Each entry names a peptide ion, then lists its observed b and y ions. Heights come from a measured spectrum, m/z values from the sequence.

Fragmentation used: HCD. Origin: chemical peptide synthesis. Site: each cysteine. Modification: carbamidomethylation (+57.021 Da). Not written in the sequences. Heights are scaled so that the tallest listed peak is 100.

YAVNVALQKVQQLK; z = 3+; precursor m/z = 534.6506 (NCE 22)
mz[235.108] = 29 b2
mz[334.176] = 4 b3
mz[448.219] = 2 b4
mz[492.814] = 2 y8++
mz[528.332] = 13 y9++
mz[547.287] = 1 b5
mz[577.866] = 7 y10++
mz[615.382] = 1 y5
mz[634.888] = 35 y11++
mz[684.422] = 100 y12++
mz[719.941] = 32 y13++
mz[743.477] = 1 y6

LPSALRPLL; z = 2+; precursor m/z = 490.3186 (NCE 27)
mz[132.102] = 4 y1
mz[211.144] = 7 b2
mz[245.186] = 4 y2
mz[298.176] = 2 b3
mz[342.239] = 2 y3
mz[368.229] = 5 b7++
mz[369.213] = 3 b4
mz[424.771] = 10 b8++
mz[433.777] = 100 y8++
mz[498.340] = 3 y4
mz[611.424] = 11 y5
mz[638.398] = 2 b6
mz[682.461] = 8 y6
mz[735.451] = 9 b7
mz[769.493] = 31 y7
mz[848.535] = 5 b8
mz[866.546] = 11 y8

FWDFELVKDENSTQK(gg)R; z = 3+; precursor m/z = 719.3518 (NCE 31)
mz[175.119] = 7 y1
mz[334.155] = 26 b2
mz[417.257] = 4 y2
mz[449.182] = 19 b3
mz[545.315] = 7 y3
mz[590.787] = 1 b9++
mz[596.250] = 2 b4
mz[610.305] = 22 y9++
mz[646.363] = 8 y4
mz[659.839] = 16 y10++
mz[716.381] = 17 y11++
mz[725.293] = 2 b5
mz[733.395] = 10 y5
mz[780.902] = 19 y12++
mz[838.377] = 2 b6
mz[847.438] = 13 y6
mz[854.437] = 34 y13++
mz[911.950] = 100 y14++
mz[976.481] = 12 y7
mz[1004.990] = 19 y15++
mz[1091.508] = 23 y8
mz[1219.603] = 18 y9
mz[1318.671] = 6 y10
mz[1431.755] = 1 y11

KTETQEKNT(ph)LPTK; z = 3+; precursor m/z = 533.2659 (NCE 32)
mz[147.113] = 38 y1
mz[230.150] = 11 b2
mz[248.160] = 18 y2
mz[345.213] = 100 y3
mz[359.193] = 6 b3
mz[441.228] = 6 y7++
mz[458.297] = 26 y4
mz[460.240] = 5 b4
mz[480.243] = 9 b8++
mz[505.750] = 5 y8++
mz[588.299] = 7 b5
mz[620.303] = 13 y10++
mz[675.819] = 8 b11++
mz[684.824] = 14 y11++
mz[717.341] = 20 b6
mz[726.343] = 9 b12++
mz[735.348] = 53 y12++
mz[753.354] = 7 y6
mz[845.436] = 6 b7
mz[881.449] = 8 y7
mz[1010.492] = 6 y8

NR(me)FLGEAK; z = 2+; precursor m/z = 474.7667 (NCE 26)
mz[147.113] = 28 y1
mz[218.150] = 71 y2
mz[285.167] = 2 b2
mz[366.195] = 3 b6++
mz[401.714] = 1 b7++
mz[404.214] = 4 y4
mz[432.235] = 2 b3
mz[545.319] = 8 b4
mz[602.341] = 8 b5
mz[664.366] = 4 y6
mz[731.383] = 100 b6
mz[802.421] = 40 b7